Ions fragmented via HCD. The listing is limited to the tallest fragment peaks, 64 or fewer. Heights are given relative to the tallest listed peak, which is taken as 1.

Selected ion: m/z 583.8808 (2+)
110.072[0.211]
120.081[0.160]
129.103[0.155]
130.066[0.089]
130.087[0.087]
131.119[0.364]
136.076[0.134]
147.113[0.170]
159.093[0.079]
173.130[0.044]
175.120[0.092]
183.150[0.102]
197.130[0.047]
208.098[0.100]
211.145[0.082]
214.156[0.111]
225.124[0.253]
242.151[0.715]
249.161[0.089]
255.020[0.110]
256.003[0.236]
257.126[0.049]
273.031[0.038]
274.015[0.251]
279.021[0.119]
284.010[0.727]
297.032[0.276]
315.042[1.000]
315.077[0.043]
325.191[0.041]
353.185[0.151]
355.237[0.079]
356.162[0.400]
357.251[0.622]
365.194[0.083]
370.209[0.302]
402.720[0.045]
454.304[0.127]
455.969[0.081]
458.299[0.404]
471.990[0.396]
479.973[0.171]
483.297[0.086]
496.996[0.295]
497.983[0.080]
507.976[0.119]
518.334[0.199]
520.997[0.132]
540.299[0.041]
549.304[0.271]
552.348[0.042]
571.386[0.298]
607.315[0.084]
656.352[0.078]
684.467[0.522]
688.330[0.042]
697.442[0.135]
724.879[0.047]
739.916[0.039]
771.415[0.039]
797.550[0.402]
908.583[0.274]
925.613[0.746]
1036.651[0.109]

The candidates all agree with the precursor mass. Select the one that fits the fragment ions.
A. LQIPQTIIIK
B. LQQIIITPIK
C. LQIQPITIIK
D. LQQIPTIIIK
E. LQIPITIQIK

The answer is B.

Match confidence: very strong, 99%
Peaks accounted for:
147.113: y1
357.251: y3
458.299: y4
571.386: y5
684.467: y6
797.550: y7
925.613: y8
242.151: b2
370.209: b3
483.297: b4
129.103: y1-H2O
130.087: y1-NH3
908.583: y8-NH3
454.304: y8-H2O 2+
1036.651: y9-NH3
518.334: y9-H2O 2+
225.124: b2-NH3
353.185: b3-NH3
214.156: a2
183.150: internal-PI-CO
211.145: internal-PI
257.126: internal-QQ
355.237: internal-QII